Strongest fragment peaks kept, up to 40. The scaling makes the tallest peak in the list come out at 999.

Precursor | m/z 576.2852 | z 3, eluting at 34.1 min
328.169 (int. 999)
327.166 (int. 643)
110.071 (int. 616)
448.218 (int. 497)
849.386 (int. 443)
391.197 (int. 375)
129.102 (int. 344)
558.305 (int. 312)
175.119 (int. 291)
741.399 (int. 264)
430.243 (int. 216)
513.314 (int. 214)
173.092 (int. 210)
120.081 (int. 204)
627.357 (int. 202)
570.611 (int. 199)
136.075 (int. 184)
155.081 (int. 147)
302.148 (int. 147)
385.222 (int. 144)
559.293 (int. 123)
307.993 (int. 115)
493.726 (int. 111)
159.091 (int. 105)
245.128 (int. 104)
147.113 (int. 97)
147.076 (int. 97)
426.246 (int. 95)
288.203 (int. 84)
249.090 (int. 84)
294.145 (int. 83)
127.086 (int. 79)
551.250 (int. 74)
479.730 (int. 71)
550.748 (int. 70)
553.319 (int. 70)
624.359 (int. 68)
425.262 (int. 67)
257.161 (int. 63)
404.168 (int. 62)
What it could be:
#1 RVEYWDHNNPQIR | 99%
Molecular formula: C76H111N25O22; Share of listed intensity explained: 39%; Cleavages seen: 7 of 12; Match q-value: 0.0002
Peak identities:
immonium H 110.071
b6 849.386
y1 175.119
y6 741.399
y4 513.314
b2-NH3++ 120.081
y5 627.357
prec-NH3+++ 570.611
immonium Y 136.075
b3 385.222
b7++ 493.726
immonium W 159.091
y2 288.203
b8++ 13C 551.250
b8++ 550.748
y4++ 257.161

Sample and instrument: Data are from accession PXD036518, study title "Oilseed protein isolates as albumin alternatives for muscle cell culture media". Digestion of the proteins employed trypsin. For these measurements the instrument was Orbitrap Exploris 480 and fragmentation was done by HCD.